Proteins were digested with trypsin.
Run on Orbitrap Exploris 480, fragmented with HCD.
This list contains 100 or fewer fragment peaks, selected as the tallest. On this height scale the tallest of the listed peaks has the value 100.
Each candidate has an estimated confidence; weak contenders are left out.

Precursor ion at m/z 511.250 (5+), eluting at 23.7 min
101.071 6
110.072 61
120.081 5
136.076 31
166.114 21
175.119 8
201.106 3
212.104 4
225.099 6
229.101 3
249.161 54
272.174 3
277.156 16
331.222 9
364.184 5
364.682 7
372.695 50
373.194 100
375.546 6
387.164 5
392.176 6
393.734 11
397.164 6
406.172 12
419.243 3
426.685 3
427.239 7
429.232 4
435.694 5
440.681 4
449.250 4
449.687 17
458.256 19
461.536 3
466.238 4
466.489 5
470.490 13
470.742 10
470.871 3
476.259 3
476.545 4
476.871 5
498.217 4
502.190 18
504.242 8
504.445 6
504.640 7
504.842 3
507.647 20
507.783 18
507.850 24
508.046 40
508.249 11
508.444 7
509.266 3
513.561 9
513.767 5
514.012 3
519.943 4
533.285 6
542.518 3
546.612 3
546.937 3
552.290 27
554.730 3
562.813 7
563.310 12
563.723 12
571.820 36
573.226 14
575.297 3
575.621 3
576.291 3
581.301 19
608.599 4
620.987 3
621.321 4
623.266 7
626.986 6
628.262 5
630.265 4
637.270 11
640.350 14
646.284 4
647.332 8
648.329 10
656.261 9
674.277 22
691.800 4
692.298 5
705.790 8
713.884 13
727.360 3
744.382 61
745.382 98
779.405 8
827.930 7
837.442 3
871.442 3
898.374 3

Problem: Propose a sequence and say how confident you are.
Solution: RDDDATHSPMFHQVEGLAVDRR, probability 0.99

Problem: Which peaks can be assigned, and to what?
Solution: 101.071 -> imm(Q); 110.072 -> imm(H); 120.081 -> imm(F); 166.114 -> y2 2+; 175.119 -> y1; 201.106 -> internal PM-CO; 225.099 -> internal HS; 229.101 -> internal PM; 331.222 -> y2; 387.164 -> b3; 393.734 -> y7 2+; 397.164 -> b7-H2O 2+; 406.172 -> b7 2+; 427.239 -> y11 3+; 440.681 -> b8-H2O 2+; 449.250 -> y8-H2O 2+; 449.687 -> b8 2+; 458.256 -> y8 2+; 470.871 -> b12 3+; 476.259 -> y12 3+; 498.217 -> b9 2+; 502.190 -> b4; 507.647 -> parent-H2O 5+; 507.850 -> parent-H2O 5+ M+1; 508.046 -> parent-H2O 5+ M+2; 508.249 -> parent-H2O 5+ M+3; 519.943 -> y13 3+; 552.290 -> y14 3+; 554.730 -> b10-H2O 2+; 562.813 -> y10-H2O 2+; 563.310 -> y10-NH3 2+; 571.820 -> y10 2+; 573.226 -> b5; 581.301 -> y15 3+; 608.599 -> b16 3+; 626.986 -> y16 3+; 628.262 -> b11-H2O 2+; 637.270 -> b11 2+; 640.350 -> y11 2+; 646.284 -> a6; 656.261 -> b6-H2O; 674.277 -> b6; 713.884 -> y12 2+; 779.405 -> y13 2+; 827.930 -> y14 2+; 871.442 -> y15 2+; 898.374 -> b8

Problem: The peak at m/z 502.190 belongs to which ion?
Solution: mz=502.190; ion=b4; description=the first 4 residues (RDDD), charge 1+

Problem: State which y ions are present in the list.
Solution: y1, y2, y7, y8, y10, y11, y12, y13, y14, y15 and y16.